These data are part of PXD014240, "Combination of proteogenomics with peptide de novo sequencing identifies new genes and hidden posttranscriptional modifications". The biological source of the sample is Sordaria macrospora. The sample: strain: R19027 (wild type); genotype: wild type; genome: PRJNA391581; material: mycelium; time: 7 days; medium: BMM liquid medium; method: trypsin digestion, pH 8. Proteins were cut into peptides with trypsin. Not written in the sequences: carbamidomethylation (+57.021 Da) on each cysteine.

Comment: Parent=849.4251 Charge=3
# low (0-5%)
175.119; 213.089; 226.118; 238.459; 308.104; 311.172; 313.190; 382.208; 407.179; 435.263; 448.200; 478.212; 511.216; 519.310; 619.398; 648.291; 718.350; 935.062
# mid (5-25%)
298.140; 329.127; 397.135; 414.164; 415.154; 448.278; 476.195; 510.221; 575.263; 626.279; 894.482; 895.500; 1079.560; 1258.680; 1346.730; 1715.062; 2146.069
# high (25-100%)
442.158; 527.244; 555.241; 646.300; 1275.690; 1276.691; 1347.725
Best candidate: (-17.03)-QTDNIAPACFVAPVNAFEVATTVK (probable)
Formula: C114H176N28O36S; Explained intensity: 59%; Backbone bonds with an ion: 10 of 23; Taxon: Sordaria macrospora; Residues the ladder does not order: Q1-T2, D3-N4, P7-V11, P13-V14, N15-A16, F17-V19, T21-K24
Identified fragments: 213.09 = b2, 311.17 = int PVN, 329.13 = int PAC, 382.21 = int APVN, 414.16 = a4, 442.16 = b4, 448.28 = y4, 476.20 = int PACF, 478.21 = int ACFV, 519.31 = y5, 527.24 = a5, 555.24 = b5, 575.26 = int PACFV, 626.28 = b6, 646.30 = int PACFVA, 894.48 = y8, 1079.56 = y10, 1258.68 = y12-17, 1275.69 = y12, 1346.73 = y13